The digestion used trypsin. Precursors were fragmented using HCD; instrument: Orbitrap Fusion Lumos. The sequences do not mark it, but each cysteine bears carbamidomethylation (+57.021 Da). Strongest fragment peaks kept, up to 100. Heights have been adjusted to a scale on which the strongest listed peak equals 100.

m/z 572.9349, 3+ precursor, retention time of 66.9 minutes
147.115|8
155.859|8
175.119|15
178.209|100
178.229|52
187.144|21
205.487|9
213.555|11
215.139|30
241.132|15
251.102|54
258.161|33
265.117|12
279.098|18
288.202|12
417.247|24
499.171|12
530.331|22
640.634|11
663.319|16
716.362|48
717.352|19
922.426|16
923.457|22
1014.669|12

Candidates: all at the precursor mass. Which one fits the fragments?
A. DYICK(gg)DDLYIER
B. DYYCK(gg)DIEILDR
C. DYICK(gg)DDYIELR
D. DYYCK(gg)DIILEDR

DYICK(gg)DDYIELR, listed as C.

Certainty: 0.99
Peak assignments: 175.119 y1+, 251.102 a2+, 279.098 b2+, 288.202 y2+, 417.247 y3+, 530.331 y4+, 663.319 y9++, 923.457 y7+